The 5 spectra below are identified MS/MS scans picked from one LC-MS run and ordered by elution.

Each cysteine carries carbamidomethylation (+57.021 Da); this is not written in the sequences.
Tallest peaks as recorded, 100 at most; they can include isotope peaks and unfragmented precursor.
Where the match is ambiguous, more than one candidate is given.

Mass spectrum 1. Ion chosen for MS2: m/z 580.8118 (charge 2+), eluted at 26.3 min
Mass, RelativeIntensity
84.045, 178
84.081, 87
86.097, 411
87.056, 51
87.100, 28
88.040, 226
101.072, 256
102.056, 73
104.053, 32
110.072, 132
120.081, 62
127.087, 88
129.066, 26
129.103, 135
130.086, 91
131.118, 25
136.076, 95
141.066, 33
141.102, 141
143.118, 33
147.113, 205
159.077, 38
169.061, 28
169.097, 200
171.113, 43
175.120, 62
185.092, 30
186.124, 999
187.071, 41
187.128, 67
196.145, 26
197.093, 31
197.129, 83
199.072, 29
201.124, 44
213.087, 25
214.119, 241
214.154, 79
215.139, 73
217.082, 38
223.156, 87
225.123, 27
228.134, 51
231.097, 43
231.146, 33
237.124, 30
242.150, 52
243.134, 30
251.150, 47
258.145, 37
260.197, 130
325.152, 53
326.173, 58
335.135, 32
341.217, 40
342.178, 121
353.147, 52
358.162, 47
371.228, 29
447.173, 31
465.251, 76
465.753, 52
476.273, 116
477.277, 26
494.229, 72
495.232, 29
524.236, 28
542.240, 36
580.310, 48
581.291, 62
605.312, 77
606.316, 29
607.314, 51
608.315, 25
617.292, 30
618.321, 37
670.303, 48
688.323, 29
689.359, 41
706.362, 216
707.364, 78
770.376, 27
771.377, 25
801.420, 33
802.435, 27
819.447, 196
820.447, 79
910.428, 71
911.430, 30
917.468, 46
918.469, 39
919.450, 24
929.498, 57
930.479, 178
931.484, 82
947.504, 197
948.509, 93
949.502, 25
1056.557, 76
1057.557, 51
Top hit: NVQLTESEIK
Confidence in the match: almost certain
Not ruled out: -
Modified residues: none; Molecular formula: C49H85N13O19; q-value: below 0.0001; Residues the ladder does not order: N1-V2, S7-E8
Assigned peaks: 84.045 = imm E-H2O; 84.081 = imm K-NH3; 86.097 = imm L/I; 87.056 = a1; 87.100 = imm L/I iso1; 101.072 = imm Q; 102.056 = imm E; 129.103 = y1-H2O; 130.086 = y1-NH3; 147.113 = y1; 186.124 = a2; 187.128 = a2 iso1; 197.093 = b2-NH3; 197.129 = internal LT-H2O; 199.072 = internal ES-H2O; 213.087 = internal TE-H2O; 214.119 = b2; 214.154 = internal QL-CO; 215.139 = internal LT; 217.082 = internal ES; 225.123 = internal EI-H2O; 228.134 = internal VQ; 231.097 = internal TE; 242.150 = internal QL; 243.134 = internal EI; 260.197 = y2; 325.152 = b3-NH3; 341.217 = internal VQL; 342.178 = b3; 371.228 = y3-H2O; 447.173 = internal TESE; 465.251 = y8-H2O^2+; 465.753 = y8-H2O^2+ iso1; 476.273 = y4; 477.277 = y4 iso1; 605.312 = y5; 606.316 = y5 iso1; 706.362 = y6; 707.364 = y6 iso1; 819.447 = y7; 820.447 = y7 iso1; 929.498 = y8-H2O; 930.479 = y8-NH3; 931.484 = y8-NH3 iso1; 947.504 = y8; 948.509 = y8 iso1

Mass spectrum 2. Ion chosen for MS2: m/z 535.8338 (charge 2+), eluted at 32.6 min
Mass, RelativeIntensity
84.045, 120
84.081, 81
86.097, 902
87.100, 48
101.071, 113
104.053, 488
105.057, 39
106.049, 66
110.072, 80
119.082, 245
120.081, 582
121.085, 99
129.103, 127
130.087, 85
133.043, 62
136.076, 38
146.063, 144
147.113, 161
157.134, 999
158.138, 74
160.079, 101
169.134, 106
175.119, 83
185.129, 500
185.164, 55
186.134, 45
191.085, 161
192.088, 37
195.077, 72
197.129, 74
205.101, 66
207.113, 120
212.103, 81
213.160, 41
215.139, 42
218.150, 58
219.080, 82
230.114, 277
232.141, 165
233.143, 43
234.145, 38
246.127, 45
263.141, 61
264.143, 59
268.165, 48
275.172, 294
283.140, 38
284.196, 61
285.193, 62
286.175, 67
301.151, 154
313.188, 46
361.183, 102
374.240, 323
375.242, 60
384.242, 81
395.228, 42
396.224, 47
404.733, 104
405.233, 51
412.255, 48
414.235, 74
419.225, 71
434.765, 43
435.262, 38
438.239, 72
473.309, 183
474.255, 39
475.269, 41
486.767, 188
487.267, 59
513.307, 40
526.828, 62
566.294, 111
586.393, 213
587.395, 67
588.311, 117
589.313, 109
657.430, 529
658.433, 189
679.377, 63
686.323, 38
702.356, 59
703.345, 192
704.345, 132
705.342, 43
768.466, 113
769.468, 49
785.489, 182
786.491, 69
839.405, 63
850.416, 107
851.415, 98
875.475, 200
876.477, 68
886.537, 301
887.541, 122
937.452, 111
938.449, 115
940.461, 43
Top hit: ALTQALVVGAK
Confidence in the match: almost certain
Not ruled out: -
Modified residues: none; Molecular formula: C48H87N13O14; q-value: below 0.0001; Residues the ladder does not order: A1-L2
Assigned peaks: 84.045 = imm Q-NH3; 84.081 = imm K-NH3; 86.097 = imm L/I; 87.100 = imm L/I iso1; 101.071 = imm Q; 129.103 = y1-H2O; 130.087 = y1-NH3; 147.113 = y1; 157.134 = a2; 158.138 = a2 iso1; 185.129 = b2; 185.164 = internal LV-CO; 186.134 = b2 iso1; 197.129 = internal LT-H2O; 212.103 = internal TQ-H2O; 213.160 = internal LV; 215.139 = internal LT; 218.150 = y2; 230.114 = internal TQ; 268.165 = b3-H2O; 275.172 = y3; 283.140 = internal TQA-H2O; 284.196 = internal ALV; 286.175 = b3; 301.151 = internal TQA; 313.188 = internal QAL; 374.240 = y4; 375.242 = y4 iso1; 396.224 = b4-H2O; 412.255 = internal QALV; 414.235 = b4; 434.765 = y9-H2O^2+; 473.309 = y5; 526.828 = precursor-H2O^2+; 586.393 = y6; 587.395 = y6 iso1; 657.430 = y7; 658.433 = y7 iso1; 768.466 = y8-NH3; 769.468 = y8-NH3 iso1; 785.489 = y8; 786.491 = y8 iso1; 886.537 = y9; 887.541 = y9 iso1

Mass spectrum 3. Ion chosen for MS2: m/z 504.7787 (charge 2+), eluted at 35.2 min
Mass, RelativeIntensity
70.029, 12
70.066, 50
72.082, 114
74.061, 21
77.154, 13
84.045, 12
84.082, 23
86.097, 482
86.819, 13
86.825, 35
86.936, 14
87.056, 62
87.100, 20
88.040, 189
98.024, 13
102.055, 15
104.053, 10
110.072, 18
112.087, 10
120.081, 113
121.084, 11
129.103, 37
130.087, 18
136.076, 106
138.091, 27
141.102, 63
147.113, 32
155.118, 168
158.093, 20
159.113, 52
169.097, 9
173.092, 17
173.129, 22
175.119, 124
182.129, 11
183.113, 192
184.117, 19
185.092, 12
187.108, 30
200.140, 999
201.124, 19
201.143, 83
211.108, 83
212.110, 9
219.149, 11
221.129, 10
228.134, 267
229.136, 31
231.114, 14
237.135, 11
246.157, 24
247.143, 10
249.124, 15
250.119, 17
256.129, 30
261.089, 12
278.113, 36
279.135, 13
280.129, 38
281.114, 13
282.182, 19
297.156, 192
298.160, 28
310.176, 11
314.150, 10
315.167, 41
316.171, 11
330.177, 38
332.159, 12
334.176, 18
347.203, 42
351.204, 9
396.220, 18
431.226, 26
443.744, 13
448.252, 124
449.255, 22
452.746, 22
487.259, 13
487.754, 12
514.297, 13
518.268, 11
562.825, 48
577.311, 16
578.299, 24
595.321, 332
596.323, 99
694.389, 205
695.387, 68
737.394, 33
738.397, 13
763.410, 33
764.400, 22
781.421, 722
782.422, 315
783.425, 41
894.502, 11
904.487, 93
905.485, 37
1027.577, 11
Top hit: NLSVFTTAR
Confidence in the match: almost certain
Not ruled out: -
Modified residues: none; Molecular formula: C44H73N13O14; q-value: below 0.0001; Residues the ladder does not order: none
Assigned peaks: 72.082 = imm V; 74.061 = imm T; 86.097 = imm L/I; 87.056 = a1; 112.087 = imm R-NH3; 120.081 = imm F; 121.084 = imm F iso1; 158.093 = y1-NH3; 159.113 = internal SV-CO; 169.097 = internal SV-H2O; 173.092 = internal TA; 173.129 = internal LS-CO; 175.119 = y1; 183.113 = internal LS-H2O; 184.117 = internal LS-H2O iso1; 187.108 = internal SV; 200.140 = a2; 201.124 = internal LS; 201.143 = a2 iso1; 211.108 = b2-NH3; 212.110 = b2-NH3 iso1; 219.149 = internal VF-CO; 221.129 = internal FT-CO; 228.134 = b2; 229.136 = b2 iso1; 231.114 = internal FT-H2O; 246.157 = y2; 247.143 = internal VF; 249.124 = internal FT; 297.156 = b3-H2O; 298.160 = b3-H2O iso1; 315.167 = b3; 316.171 = b3 iso1; 330.177 = y3-NH3; 334.176 = internal SVF; 347.203 = y3; 396.220 = b4-H2O; 431.226 = y4-NH3; 448.252 = y4; 449.255 = y4 iso1; 577.311 = y5-H2O; 578.299 = y5-NH3; 595.321 = y5; 596.323 = y5 iso1; 694.389 = y6; 695.387 = y6 iso1; 764.400 = y7-NH3; 781.421 = y7; 782.422 = y7 iso1; 783.425 = y7 iso2; 894.502 = y8

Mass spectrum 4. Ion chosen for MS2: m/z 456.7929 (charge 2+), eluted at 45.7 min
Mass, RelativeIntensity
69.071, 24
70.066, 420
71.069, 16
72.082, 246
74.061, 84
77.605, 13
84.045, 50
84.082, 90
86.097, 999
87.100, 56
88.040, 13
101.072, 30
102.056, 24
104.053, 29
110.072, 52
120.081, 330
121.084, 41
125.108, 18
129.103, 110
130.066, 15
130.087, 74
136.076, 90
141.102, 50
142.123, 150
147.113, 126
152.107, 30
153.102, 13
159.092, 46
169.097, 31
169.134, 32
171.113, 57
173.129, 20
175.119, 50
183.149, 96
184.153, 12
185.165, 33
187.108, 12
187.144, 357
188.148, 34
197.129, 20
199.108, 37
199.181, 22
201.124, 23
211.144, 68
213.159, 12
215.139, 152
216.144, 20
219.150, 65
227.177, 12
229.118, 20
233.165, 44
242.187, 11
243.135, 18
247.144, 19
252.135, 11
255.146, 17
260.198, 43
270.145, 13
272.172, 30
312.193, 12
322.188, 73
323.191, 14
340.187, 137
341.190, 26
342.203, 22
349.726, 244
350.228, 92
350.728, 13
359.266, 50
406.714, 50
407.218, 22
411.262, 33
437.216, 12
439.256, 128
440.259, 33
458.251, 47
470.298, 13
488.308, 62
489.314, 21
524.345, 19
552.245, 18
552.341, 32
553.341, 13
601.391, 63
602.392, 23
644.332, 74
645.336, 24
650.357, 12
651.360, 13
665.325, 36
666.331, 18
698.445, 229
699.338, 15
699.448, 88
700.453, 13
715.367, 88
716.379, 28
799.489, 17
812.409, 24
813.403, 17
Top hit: ITPLEVLK
Confidence in the match: almost certain
Not ruled out: -
Modified residues: none; Molecular formula: C43H77N9O12; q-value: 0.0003; Residues the ladder does not order: none
Assigned peaks: 70.066 = imm P; 71.069 = imm P iso1; 72.082 = imm V; 74.061 = imm T; 84.045 = imm E-H2O; 84.082 = imm K-NH3; 86.097 = imm L/I; 87.100 = imm L/I iso1; 102.056 = imm E; 129.103 = y1-H2O; 130.087 = y1-NH3; 147.113 = y1; 183.149 = internal PL-CO; 184.153 = internal PL-CO iso1; 185.165 = internal VL-CO; 187.144 = a2; 188.148 = a2 iso1; 197.129 = b2-H2O; 201.124 = internal EV-CO; 211.144 = internal PL; 213.159 = internal VL; 215.139 = b2; 216.144 = b2 iso1; 229.118 = internal EV; 242.187 = y2-H2O; 243.135 = internal LE; 260.198 = y2; 312.193 = b3; 340.187 = internal PLE; 341.190 = internal PLE iso1; 342.203 = internal LEV; 349.726 = y6^2+; 350.228 = y6^2+ iso1; 350.728 = y6^2+ iso2; 359.266 = y3; 439.256 = internal PLEV; 440.259 = internal PLEV iso1; 470.298 = y4-H2O; 488.308 = y4; 489.314 = y4 iso1; 552.341 = internal PLEVL; 553.341 = internal PLEVL iso1; 601.391 = y5; 602.392 = y5 iso1; 698.445 = y6; 699.448 = y6 iso1; 700.453 = y6 iso2; 799.489 = y7
Apparently also in the isolation window: TPAWWPR/2 at m/z 457.24, with 175.119 = y1; 199.108 = b2; 270.145 = b3; 272.172 = y2; 458.251 = y3; 644.332 = y4; 715.367 = y5

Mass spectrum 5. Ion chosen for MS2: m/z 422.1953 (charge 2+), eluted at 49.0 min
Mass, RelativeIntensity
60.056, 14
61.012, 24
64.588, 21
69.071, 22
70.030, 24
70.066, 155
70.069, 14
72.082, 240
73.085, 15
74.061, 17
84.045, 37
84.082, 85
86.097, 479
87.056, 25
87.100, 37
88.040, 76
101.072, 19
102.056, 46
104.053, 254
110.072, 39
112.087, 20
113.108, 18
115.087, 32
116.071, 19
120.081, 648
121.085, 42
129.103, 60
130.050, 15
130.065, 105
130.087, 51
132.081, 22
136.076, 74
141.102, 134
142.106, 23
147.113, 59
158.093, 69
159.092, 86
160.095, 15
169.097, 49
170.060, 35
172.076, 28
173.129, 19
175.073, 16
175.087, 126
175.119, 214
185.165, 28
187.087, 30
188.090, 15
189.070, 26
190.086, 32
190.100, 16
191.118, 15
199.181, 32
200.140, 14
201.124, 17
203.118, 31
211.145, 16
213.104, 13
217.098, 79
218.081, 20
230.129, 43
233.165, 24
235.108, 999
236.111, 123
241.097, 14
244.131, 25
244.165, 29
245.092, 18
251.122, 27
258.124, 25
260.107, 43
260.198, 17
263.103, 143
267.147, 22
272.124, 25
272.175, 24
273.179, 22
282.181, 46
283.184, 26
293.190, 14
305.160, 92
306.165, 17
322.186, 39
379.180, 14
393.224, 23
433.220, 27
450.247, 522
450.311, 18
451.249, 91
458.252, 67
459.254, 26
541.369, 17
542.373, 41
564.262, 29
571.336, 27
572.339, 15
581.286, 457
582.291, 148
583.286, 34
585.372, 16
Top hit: DFMGAFR
Confidence in the match: almost certain
Not ruled out: -
Modified residues: none; Molecular formula: C38H54N10O10S; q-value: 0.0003; Residues the ladder does not order: D1-F2
Assigned peaks: 88.040 = a1; 104.053 = imm M; 112.087 = imm R-NH3; 120.081 = imm F; 121.085 = imm F iso1; 158.093 = y1-NH3; 175.119 = y1; 189.070 = internal MG; 235.108 = a2; 236.111 = a2 iso1; 245.092 = b2-H2O; 260.107 = internal MGA; 263.103 = b2; 305.160 = y2-NH3; 306.165 = y2-NH3 iso1; 322.186 = y2; 393.224 = y3; 433.220 = y4-NH3; 450.247 = y4; 451.249 = y4 iso1; 564.262 = y5-NH3; 581.286 = y5; 582.291 = y5 iso1

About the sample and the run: Peptides were produced with trypsin as the protease. Fragmentation used: HCD.